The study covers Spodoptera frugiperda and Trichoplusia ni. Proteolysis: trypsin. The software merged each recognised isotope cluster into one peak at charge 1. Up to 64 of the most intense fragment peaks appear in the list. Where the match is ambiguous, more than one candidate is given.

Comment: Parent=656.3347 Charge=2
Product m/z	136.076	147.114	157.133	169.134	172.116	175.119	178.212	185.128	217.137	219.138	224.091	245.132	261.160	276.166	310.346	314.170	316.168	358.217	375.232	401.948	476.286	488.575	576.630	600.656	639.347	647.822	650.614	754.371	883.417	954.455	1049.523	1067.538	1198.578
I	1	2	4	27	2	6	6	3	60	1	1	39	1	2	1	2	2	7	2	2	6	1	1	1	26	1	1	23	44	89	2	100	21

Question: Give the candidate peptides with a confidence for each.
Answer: IMLAEDYTVTR 99%

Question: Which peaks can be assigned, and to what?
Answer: 136.076 = Y immonium; 157.133 = int LA-CO; 175.119 = y1; 185.128 = int LA; 217.137 = a2; 245.132 = b2; 276.166 = y2; 314.170 = int LAE; 316.168 = int MLA; 358.217 = b3; 375.232 = y3; 476.286 = y4; 639.347 = y5; 647.822 = parent-NH3^2; 754.371 = y6; 883.417 = y7; 954.455 = y8; 1049.523 = y9-H2O; 1067.538 = y9; 1198.578 = y10

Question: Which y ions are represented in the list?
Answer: y1, y2, y3, y4, y5, y6, y7, y8, y9 and y10.

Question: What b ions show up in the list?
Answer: b2 and b3.